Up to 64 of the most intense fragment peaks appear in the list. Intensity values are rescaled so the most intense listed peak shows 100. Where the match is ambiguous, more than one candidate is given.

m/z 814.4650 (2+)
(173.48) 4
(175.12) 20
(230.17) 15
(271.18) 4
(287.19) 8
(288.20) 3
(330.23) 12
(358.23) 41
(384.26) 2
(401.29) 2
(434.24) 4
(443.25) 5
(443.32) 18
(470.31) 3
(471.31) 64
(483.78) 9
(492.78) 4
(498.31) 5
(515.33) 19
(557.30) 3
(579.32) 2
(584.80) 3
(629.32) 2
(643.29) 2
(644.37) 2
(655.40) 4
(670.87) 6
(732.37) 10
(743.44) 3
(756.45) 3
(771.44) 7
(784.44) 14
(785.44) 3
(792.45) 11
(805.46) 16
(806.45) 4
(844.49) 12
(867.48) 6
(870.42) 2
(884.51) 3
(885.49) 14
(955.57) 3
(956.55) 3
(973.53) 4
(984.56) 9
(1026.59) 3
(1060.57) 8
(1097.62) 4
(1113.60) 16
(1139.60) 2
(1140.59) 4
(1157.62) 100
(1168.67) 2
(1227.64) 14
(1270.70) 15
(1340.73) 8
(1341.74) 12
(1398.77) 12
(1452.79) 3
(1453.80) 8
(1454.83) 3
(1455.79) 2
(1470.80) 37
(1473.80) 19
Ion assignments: 175.12 (y1); 288.20 (y2); 401.29 (y3); 515.33 (y4); 644.37 (y5); 743.44 (y6); 844.49 (y7); 973.53 (y8); 1060.57 (y9); 1157.62 (y10); 579.32 (y10²⁺); 1270.70 (y11); 1341.74 (y12); 287.19 (b1); 358.23 (b2); 471.31 (b3); 655.40 (b5); 784.44 (b6); 885.49 (b7); 984.56 (b8); 1113.60 (b9); 1227.64 (b10); 1340.73 (b11); 1453.80 (b12); 271.18 (y2-NH3); 384.26 (y3-NH3); 498.31 (y4-NH3); 1139.60 (y10-H2O); 1140.59 (y10-NH3); 867.48 (b7-H2O); 330.23 (a2); 443.32 (a3); 805.46 (precursor-H2O²⁺); 643.29 (internal-PSETVE); 230.17 (whole tag)
Interpretation: (tmt)-GALPSETVENLLR
Conf.: confident, 99%
Modified residues: a TMT 6/10/11-plex tag on the N-terminus | Molecular formula: C68[13C]4H123N18[15N]O23 | Mass error: +0.7 ppm | Explained intensity: 74% | Bonds covered: 12 of 12

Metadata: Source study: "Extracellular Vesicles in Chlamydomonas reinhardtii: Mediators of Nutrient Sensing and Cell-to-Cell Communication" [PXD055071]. Sample from Chlamydomonas reinhardtii. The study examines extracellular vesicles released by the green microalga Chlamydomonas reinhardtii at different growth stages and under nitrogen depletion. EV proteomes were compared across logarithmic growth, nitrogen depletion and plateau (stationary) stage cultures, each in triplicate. Recorded for this sample: material: extracellular vesicles from culture medium. Protein cleavage by trypsin. The fragmentation method was HCD, and the measurements were made on Orbitrap Fusion.